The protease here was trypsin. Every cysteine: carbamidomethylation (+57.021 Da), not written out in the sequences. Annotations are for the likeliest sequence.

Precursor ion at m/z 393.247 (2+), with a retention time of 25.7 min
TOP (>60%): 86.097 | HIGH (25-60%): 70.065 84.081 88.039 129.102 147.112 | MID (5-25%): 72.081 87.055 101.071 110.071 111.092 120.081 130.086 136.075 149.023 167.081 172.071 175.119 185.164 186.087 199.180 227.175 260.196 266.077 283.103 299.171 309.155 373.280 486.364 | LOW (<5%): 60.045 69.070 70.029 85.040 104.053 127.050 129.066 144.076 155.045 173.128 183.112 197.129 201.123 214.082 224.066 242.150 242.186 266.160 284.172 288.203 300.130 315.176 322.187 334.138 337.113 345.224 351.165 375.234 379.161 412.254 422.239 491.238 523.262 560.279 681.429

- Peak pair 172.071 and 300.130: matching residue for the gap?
  The gap equals 128.059 and corresponds to glutamine (Q), which has a residue mass of 128.059.

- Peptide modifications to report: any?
  Negative.

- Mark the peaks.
  y(1): 147.112
y(2): 260.196
y(3): 373.280
y(4): 486.364
b(2): 172.071
b(3): 300.130
y(1)-H2O: 129.102
y(1)-NH3: 130.086
y(2)-H2O: 242.186
b(2)-NH3: 155.045
b(3)-NH3: 283.103
a(1): 87.055
a(2): 144.076
internal-GQI: 299.171
internal-GQIL: 412.254
imm. K-NH3: 84.081
imm. L/I: 86.097
imm. Q: 101.071

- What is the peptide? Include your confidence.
  NGQILIK
Probability correct: 0.98
Alternative assignments: none found

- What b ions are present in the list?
  b2 and b3.

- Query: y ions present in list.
  y1, y2, y3 and y4.

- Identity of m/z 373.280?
  m/z 373.280: y(3), the last 3 residues (LIK), charge 1+.